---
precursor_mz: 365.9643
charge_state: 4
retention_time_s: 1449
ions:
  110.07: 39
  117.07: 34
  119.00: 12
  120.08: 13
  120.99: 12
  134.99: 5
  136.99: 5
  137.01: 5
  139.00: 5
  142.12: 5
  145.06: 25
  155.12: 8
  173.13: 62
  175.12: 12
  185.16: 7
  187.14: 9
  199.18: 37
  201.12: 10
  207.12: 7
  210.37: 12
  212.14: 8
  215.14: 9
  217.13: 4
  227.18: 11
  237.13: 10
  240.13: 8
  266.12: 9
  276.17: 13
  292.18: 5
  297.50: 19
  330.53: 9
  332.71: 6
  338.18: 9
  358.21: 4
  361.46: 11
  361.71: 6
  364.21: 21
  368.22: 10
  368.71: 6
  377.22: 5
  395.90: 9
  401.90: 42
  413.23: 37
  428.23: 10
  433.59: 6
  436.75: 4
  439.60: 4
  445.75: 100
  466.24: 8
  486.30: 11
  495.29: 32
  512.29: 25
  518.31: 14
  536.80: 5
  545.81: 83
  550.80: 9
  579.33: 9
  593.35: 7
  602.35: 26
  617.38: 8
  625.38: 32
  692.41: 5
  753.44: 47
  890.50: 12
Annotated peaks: 175.12 is y1 | 276.17 is y2 | 413.23 is y3 | 207.12 is y3^2+ | 512.29 is y4 | 625.38 is y5 | 753.44 is y6 | 377.22 is y6^2+ | 890.50 is y7 | 445.75 is y7^2+ | 297.50 is y7^3+ | 495.29 is y8^2+ | 330.53 is y8^3+ | 545.81 is y9^2+ | 364.21 is y9^3+ | 602.35 is y10^2+ | 401.90 is y10^3+ | 439.60 is y11^3+ | 145.06 is b2 | 593.35 is b11^2+ | 395.90 is b11^3+ | 368.22 is y6-18^2+ | 368.71 is y6-17^2+ | 436.75 is y7-18^2+ | 536.80 is y9-18^2+ | 240.13 is b3-18 | 117.07 is a2 | 361.46 is prec-18^4+ | 173.13 is internal SL-28 | 187.14 is internal LT-28 | 199.18 is internal LL-28 | 201.12 is internal SL | 215.14 is internal LT | 227.18 is internal LL | 237.13 is internal VH | 266.12 is internal HQ | 338.18 is internal TVH | 466.24 is internal TVHQ | 110.07 is immonium H | 361.71 is prec-18^4+ 13C
Putative IDs:
1. GSLLTVHQIVHTR	99%
Elemental formula: C64H109N21O18
Monoisotopic mass: 1459.8259 Da
Share of listed intensity explained: 82%
Bonds covered: 11 of 12
Protein: Zinc finger protein 841 (ZNF841, Q6ZN19)
Location: 185-197
Precursor neutral mass: 1459.828 Da

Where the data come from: The sample under study is from Homo sapiens. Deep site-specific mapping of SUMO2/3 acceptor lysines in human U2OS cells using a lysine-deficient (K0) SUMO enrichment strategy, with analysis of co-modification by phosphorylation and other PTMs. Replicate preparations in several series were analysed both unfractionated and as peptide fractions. Recorded for this sample: strain: U2OS; material: cells; method: Q Exactive HF; fraction: F6. Enzyme: trypsin. How were the ions fragmented? By HCD.